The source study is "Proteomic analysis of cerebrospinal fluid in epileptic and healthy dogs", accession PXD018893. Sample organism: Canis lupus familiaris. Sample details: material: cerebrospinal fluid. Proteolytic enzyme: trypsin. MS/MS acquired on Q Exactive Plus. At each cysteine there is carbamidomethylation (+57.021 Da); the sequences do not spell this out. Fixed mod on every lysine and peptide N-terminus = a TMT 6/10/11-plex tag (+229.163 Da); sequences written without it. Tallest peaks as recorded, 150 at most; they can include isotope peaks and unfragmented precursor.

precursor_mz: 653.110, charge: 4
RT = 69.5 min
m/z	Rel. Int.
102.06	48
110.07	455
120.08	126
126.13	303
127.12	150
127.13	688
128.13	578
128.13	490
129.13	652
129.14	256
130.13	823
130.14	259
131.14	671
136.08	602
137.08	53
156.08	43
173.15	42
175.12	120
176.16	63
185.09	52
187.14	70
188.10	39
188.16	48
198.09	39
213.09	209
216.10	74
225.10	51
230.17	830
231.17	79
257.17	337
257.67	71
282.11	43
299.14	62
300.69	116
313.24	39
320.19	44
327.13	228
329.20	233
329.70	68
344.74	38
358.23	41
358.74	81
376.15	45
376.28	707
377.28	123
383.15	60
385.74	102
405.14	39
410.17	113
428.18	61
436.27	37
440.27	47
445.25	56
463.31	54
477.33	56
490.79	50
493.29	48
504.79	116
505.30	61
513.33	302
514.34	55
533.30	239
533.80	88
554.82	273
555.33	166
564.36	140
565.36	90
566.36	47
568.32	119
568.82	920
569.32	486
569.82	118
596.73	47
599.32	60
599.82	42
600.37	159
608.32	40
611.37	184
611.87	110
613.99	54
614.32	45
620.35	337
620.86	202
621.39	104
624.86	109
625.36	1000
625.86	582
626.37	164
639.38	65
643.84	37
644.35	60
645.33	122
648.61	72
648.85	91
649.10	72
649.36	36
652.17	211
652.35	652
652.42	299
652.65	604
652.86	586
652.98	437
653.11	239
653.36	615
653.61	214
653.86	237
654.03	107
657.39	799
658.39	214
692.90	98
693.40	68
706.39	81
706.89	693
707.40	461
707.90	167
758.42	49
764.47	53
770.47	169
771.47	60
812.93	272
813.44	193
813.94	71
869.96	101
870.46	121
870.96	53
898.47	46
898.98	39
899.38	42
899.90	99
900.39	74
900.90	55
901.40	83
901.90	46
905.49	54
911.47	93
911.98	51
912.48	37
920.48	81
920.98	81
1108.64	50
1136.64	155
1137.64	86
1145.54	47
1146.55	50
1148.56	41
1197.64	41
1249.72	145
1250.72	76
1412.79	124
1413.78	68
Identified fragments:
y1 +K 376.28
y2 +H 513.33
y2++ 257.17
y3 +S 600.37
y3++ 300.69
y4 +G 657.39
y4++ 329.20
y5 +I 770.47
y5++ 385.74
y6++ +T 436.27
y7++ +N 493.29
y9 +PD 1197.64
y9++ 599.32
b2++ +KE 358.74
b3++ +Y 440.27
b4++ +E 504.79
b5++ +G 533.30
b6 +A 1136.64
b6++ 568.82
b7 +I 1249.72
b7++ 625.36
b8 +Y 1412.79
b8++ 706.89
b10++ +PD 812.93
b11++ +N 869.96
b12++ +T 920.48
y4-H2O 639.38
y4-H2O++ 320.19
b12-H2O++ 911.47
a6 1108.64
parent-H2O++++ 648.61
parent-NH3++++ 648.85
parent++++ 653.11
PD-CO internal 185.09
NT-CO internal 188.10
NT-H2O internal 198.09
PD internal 213.09
NT internal 216.10
SH internal 225.10
PDN internal 327.13
YPD internal 376.15
PDNT internal 428.18
Imm-E 102.06
Imm-H 110.07
Imm-Y 136.08
whole tag 230.17
reporter ion 126.13
reporter ion 127.12
reporter ion 127.13
reporter ion 128.13
reporter ion 128.13
reporter ion 129.13
reporter ion 129.14
reporter ion 130.13
reporter ion 130.14
reporter ion 131.14
Imm-Y 13C 137.08
whole tag 13C 231.17
y2++ 13C 257.67
y4++ 13C 329.70
y1 13C 377.28
y2 13C 514.34
b5++ 13C 533.80
b6++ 13C 569.32
b6++ 13C2 569.82
y9++ 13C 599.82
b7++ 13C 625.86
b7++ 13C2 626.37
parent-NH3++++ 13C 649.10
parent-NH3++++ 13C2 649.36
parent++++ 13C 653.36
parent++++ 13C2 653.61
parent++++ 13C3 653.86
y4 13C 658.39
b8++ 13C 707.40
b8++ 13C2 707.90
y5 13C 771.47
b10++ 13C 813.44
b10++ 13C2 813.94
b11++ 13C 870.46
b11++ 13C2 870.96
b12-H2O++ 13C 911.98
b12-H2O++ 13C2 912.48
b12++ 13C 920.98
b6 13C 1137.64
b7 13C 1250.72
What it could be:
* KEYEGAIYPDNTIGSHK (0.99)
PTMs: only the fixed ones
Explained intensity: 73%
Bond coverage: 14 of 16
Order not fixed by the main ion series: K1-E2, P9-D10